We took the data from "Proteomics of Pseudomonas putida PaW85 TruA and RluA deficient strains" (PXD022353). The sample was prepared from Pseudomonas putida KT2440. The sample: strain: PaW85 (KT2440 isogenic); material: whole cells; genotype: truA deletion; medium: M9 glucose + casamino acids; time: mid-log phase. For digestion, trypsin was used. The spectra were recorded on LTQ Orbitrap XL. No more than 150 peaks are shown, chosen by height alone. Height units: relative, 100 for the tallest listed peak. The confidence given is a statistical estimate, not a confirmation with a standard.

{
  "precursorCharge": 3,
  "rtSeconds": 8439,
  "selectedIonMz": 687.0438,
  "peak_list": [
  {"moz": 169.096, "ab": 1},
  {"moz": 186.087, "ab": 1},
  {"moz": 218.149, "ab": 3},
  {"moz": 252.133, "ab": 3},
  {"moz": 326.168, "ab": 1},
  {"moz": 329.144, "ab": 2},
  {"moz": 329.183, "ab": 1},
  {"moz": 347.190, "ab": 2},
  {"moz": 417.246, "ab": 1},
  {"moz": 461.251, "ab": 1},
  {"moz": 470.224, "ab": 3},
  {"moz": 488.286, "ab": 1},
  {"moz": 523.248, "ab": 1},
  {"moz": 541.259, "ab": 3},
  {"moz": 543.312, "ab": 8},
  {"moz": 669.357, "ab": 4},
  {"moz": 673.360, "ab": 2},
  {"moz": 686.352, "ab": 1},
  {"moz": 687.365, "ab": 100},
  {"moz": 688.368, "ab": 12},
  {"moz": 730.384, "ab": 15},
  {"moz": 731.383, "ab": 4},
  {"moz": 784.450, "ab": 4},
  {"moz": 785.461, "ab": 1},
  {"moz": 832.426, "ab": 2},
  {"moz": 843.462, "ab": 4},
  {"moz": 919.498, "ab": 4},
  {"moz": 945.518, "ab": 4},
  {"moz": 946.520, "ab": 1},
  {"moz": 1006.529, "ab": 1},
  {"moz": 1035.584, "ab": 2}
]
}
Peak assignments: 218.149 [y2 +AK]; 417.246 [y4 +AQ]; 488.286 [y5 +A]; 673.360 [y7 +NA]; 730.384 [y8 +G]; 843.462 [y9 +I]; 1006.529 [y10 +Y]; 784.450 [b7]; 329.183 [y3-NH3]; 1035.584 [b10-H2O]; 169.096 [int. PA]; 186.087 [int. NA]; 731.383 [y8 isotope]; 785.461 [b7 isotope]
Match: AELKQLTPATYIGNAAAQAK
Estimated probability: 90%
Formula: C91H151N25O29; Mass error: -0.7 ppm; Protein match: Adenylosuccinate lyase (purB, Q88FR7); Position in protein: 435-454; Measured neutral mass: 2058.110 Da; Order not shown by the fragments: A1-T7, P8-T10, N14-A15, A17-Q18, A19-K20
Probable co-eluting peptide: VDGGVLNASVWQK [z=2] - 329.144 [b4]; 461.251 [y3]; 832.426 [y7]; 945.518 [y8]